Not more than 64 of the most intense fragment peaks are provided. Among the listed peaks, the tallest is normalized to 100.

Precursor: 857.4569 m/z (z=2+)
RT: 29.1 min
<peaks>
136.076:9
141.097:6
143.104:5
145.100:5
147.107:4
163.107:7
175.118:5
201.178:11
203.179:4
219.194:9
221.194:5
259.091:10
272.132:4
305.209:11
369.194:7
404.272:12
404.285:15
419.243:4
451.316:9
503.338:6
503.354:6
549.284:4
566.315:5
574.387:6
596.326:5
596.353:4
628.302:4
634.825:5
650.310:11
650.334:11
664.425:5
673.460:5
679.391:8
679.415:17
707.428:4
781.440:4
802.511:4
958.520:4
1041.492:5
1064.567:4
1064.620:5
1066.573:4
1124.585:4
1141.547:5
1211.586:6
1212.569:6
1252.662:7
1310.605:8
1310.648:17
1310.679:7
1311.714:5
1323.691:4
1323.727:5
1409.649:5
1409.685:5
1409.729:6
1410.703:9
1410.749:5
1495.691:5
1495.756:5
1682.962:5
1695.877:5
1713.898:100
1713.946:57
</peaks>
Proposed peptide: [iTRAQ8plex]-VVAVEFDTYPNR
How sure: very high
Formula: C71[13C]7H120N19[15N]O23
Calculated monoisotopic mass: 1712.9040 Da
Mass error: -2.8 ppm
Bonds covered: 8 of 11
Neutral mass: 1712.899 Da
Peak identities: 175.118 -> y1, 549.284 -> y4, 650.334 -> y5, 1211.586 -> y10, 1310.648 -> y11, 404.285 -> b1, 503.354 -> b2, 574.387 -> b3, 673.460 -> b4, 802.511 -> b5, 1064.620 -> b7, 369.194 -> y3-NH3, 136.076 -> Y immonium

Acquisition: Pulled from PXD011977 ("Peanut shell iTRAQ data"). Taxon: Arachis hypogaea. Sample details: run type: fraction series; material: shell; extract: high-pH reversed-phase peptide fraction; itraq channels: mixed treatment conditions. The protein sample was treated with trypsin for digestion. The instrument in this experiment was TripleTOF 5600.